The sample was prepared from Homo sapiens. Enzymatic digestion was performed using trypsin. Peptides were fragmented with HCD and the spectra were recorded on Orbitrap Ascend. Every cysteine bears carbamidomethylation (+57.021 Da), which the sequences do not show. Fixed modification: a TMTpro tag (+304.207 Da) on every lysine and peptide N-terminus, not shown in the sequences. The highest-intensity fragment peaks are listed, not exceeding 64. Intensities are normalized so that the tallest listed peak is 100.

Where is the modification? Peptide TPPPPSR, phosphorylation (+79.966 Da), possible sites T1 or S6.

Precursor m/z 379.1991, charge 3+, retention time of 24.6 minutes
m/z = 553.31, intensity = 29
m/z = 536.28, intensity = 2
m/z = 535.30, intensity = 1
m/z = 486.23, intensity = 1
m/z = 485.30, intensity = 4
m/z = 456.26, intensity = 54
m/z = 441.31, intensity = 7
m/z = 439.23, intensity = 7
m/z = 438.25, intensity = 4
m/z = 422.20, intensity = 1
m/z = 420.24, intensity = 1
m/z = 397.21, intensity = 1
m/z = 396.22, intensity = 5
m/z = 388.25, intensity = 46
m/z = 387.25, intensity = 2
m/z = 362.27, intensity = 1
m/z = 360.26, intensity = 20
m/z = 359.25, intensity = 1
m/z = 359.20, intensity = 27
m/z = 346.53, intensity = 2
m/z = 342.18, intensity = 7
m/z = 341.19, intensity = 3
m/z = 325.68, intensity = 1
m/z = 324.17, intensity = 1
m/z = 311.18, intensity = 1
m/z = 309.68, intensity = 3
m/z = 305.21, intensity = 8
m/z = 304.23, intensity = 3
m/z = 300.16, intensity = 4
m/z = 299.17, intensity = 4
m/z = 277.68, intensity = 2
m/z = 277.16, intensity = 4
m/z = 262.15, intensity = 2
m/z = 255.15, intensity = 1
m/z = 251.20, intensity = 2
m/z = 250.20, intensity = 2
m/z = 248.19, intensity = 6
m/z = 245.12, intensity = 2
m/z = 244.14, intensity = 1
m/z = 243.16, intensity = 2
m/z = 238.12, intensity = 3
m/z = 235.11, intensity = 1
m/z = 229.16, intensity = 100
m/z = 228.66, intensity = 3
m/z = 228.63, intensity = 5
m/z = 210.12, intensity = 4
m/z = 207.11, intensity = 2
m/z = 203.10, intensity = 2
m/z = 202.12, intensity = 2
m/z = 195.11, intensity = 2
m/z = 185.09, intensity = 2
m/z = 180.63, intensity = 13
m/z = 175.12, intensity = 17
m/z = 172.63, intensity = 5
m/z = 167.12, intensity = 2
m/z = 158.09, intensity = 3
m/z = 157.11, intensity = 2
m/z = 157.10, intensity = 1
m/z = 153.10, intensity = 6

The modification resides on T1; written in full, T(ph)PPPPSR. ion(s): y3+ at 359.20, y4+ at 456.26 and y5+ at 553.31 | fits: T1 | does not fit: S6.

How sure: very high, 99%
Marked peaks: y1-H2O+ (157.11); y1-NH3+ (158.09); y1+ (175.12); y4++ (228.63); y2-H2O+ (244.14); y2-NH3+ (245.12); y2+ (262.15); y5++ (277.16); tag ion (305.21); y6++ (325.68); y3-H2O+ (341.19); y3-NH3+ (342.18); y3+ (359.20); y4-H2O+ (438.25); y4-NH3+ (439.23); y4+ (456.26); b2-H3PO4+ (485.30); b1+ (486.23); y5-H2O+ (535.30); y5-NH3+ (536.28); y5+ (553.31)